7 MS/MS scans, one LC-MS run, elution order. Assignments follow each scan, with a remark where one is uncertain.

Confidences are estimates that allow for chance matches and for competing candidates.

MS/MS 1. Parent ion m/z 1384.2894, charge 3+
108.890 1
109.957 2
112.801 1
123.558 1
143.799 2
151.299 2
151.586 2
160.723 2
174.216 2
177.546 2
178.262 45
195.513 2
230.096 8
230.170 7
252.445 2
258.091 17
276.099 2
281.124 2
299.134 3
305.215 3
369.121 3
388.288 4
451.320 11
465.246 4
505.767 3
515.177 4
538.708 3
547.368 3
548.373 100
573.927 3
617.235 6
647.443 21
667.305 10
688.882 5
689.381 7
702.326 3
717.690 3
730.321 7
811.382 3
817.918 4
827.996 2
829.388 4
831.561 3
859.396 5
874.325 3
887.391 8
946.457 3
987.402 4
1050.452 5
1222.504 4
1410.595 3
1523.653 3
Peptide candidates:
* (tmtpro)-C(cam)SDGYYGDSTLGTSSDC(cam)QPC(cam)PC(cam)PGGSSC(cam)AIVPK(tmtpro) isolated at M+2 (confidence 90%)
Protein: Laminin subunit gamma-1 (Lamc1, P02468)
Position in protein: 752-784
Assignments: 548.373 y2; 647.443 y3; 258.091 int(PC(cam)); 451.320 y1; 667.305 b3; 887.391 b5; 230.096 int(PC(cam)-28); 689.381 y11^2 M+1; 688.882 y11^2; 859.396 a5; 1050.452 b6; 465.246 b1; 1222.504 b8; 515.177 int(PC(cam)PC(cam)); 831.561 y5; 299.134 int(PGGS); 1523.653 b11; 305.215 whole tag

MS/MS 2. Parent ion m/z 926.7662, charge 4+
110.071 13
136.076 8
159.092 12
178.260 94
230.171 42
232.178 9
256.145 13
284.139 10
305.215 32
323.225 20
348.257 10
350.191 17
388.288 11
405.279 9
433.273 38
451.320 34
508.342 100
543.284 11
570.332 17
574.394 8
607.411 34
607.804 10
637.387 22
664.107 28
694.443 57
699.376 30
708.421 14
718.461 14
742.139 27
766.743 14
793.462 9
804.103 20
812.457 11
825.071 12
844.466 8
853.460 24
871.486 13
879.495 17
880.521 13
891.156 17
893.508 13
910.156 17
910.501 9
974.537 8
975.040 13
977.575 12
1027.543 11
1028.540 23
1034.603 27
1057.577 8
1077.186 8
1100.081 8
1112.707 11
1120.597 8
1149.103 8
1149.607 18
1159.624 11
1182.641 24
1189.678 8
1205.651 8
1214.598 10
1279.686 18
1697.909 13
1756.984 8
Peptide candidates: none found

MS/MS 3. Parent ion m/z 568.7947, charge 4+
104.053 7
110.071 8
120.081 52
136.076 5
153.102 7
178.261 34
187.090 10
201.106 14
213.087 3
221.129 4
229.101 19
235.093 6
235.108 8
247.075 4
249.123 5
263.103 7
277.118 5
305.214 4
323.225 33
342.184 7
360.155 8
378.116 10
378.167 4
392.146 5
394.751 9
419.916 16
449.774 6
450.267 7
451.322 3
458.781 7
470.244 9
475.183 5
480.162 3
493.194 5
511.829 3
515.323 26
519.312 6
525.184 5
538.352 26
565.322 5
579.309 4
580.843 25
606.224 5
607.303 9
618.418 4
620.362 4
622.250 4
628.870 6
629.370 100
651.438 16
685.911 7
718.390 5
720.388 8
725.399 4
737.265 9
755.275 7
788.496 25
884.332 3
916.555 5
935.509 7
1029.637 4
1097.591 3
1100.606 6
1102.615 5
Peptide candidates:
* MMDFETFLPMLQHISK(tmtpro) (confidence 99%)
Precursor mass error: +3.1 ppm
Protein: Myosin light chain 3 (Myl3, P09542)
Position in protein: 117-132
Assignments: 629.370 y8^2; 120.081 imm. F; 538.352 y2; 515.323 y6^2; 580.843 y7^2; 788.496 y4; 229.101 int(PM); 419.916 y8^3; 651.438 y3; 201.106 int(PM-28); 378.116 b3; 470.244 int(PMLQ); 394.751 y4^2; 607.303 int(PMLQH); 737.265 b6-18; 235.108 int(DF-28); 360.155 int(FET-18); 720.388 int(PMLQHI); 110.071 imm. H; 342.184 int(LPM); 458.781 y5^2; 263.103 int(DF); 104.053 imm. M; 755.275 b6; 450.267 y5-17^2; 685.911 y9^2; 449.774 y5-18^2; 235.093 a2; 525.184 b4; 916.555 y5; 249.123 int(TF); 277.118 int(FE); 493.194 int(DFET); 392.146 int(DFE); 305.214 whole tag; 620.362 y8-18^2; 1029.637 y6; 247.075 int(MD); 221.129 int(TF-28); 378.167 int(FET); 451.322 y1; 884.332 b7-18

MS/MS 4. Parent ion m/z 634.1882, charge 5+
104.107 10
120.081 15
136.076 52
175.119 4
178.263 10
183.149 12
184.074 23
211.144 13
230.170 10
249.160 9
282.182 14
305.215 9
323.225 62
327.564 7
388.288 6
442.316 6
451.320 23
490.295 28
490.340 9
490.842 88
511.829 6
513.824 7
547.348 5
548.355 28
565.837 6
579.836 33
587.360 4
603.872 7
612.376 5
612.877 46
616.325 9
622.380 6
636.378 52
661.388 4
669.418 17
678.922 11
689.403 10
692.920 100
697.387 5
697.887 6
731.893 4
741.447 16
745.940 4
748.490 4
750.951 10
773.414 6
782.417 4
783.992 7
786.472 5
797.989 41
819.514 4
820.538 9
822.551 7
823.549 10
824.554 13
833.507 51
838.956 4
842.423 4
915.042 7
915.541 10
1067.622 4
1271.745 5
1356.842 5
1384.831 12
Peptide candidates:
* (tmtpro)-MLRPLNELLPLAYIEDPK(tmtpro)K(tmtpro) isolated at M+1 (confidence 99%)
Protein: Murinoglobulin-1 (Mug1, P28665)
Position in protein: 154-172
Assignments: 692.920 b9^2; 490.842 y3^2; 636.378 b8^2; 136.076 imm. Y; 833.507 b12^2; 612.877 y5^2; 797.989 b11^2; 579.836 b7^2; 548.355 y4^2; 451.320 y1; 669.418 y6^2; 741.447 b10^2; 282.182 int(PLA); 211.144 int(PL); 183.149 int(PL-28); 1384.831 b9; 750.951 y7^2; 915.541 b13^2 M+1; 305.215 whole tag; 603.872 y5-18^2; 327.564 y3^3; 915.042 b13^2; 442.316 y2^2; 1356.842 a9; 786.472 y8^2; 1271.745 b8

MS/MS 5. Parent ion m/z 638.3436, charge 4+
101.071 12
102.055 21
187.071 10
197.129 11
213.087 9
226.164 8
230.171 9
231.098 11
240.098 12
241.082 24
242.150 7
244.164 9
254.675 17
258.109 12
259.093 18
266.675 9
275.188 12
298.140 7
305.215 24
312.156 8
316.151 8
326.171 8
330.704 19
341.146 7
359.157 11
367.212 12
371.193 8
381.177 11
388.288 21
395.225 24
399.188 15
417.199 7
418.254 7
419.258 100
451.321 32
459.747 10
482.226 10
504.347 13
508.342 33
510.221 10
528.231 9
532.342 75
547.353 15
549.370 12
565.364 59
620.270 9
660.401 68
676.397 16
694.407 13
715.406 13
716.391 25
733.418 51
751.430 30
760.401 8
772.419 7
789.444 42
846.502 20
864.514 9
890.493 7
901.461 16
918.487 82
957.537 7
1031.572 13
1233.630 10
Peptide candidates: unknown

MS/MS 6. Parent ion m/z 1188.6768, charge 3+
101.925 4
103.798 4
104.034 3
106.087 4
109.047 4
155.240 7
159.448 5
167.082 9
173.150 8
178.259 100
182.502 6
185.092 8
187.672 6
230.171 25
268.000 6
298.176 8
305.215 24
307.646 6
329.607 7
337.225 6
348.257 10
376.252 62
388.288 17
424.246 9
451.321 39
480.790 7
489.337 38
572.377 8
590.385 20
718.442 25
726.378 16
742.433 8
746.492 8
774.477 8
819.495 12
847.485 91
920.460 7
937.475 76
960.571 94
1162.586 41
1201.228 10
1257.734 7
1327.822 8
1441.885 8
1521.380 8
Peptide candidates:
* (tmtpro)-AITQELPSLLGSIGLGK(tmtpro)NPGAPNC(cam)DK(tmtpro) isolated at M+1 (confidence 85%)
* something else (confidence 15%)
Protein: Sarcalumenin (Srl, Q7TQ48)
Position in protein: 433-458
Assignments: 960.571 b6; 847.485 b5; 937.475 y5; 376.252 b1; 1162.586 y8; 451.321 y1; 489.337 b2; 718.442 b4; 305.215 whole tag; 590.385 b3; 726.378 y3; 819.495 a5; 348.257 a1; 1201.228 b18^2; 167.082 int(PS-18); 298.176 int(LPS); 185.092 int(PS); 572.377 b3-18; 1257.734 b9

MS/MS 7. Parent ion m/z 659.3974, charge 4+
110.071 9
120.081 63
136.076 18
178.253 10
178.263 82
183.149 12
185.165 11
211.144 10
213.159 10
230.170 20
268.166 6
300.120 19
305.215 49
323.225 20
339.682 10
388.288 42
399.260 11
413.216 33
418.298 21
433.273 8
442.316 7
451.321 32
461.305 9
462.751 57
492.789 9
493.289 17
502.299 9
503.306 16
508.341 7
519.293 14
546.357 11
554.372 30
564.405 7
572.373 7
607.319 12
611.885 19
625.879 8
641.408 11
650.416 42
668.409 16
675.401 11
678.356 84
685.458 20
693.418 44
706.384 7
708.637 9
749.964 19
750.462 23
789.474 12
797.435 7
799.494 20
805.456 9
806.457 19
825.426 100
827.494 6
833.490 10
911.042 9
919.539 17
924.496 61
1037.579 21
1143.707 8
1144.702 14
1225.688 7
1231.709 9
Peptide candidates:
* (tmtpro)-GMGGAFVLVLYDE(-h2o)IK(tmtpro)K(tmtpro) (confidence 75%)
* (tmtpro)-GMGGAFVLVLYD(-h2o)EIK(tmtpro)K(tmtpro) (confidence 10%)
Assignments for the first candidate: 825.426 b6; 678.356 b5; 120.081 imm. F; 924.496 b7; 305.215 whole tag; 693.418 y6^2; 451.321 y1; 554.372 y4^2; 750.462 y7^2 M+1; 1037.579 b8; 799.494 y8^2; 749.964 y7^2; 611.885 y5^2; 136.076 imm. Y; 607.319 b4; 1231.709 b10-18; 442.316 y2^2; 797.435 a6

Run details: The sample was taken from Mus musculus. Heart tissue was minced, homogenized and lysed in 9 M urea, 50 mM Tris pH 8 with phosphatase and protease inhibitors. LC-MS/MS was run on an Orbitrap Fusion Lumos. Sample conditions: material: heart. Enzymatic digestion was performed using trypsin. The spectra come from Orbitrap Fusion Lumos, and fragmentation was by HCD.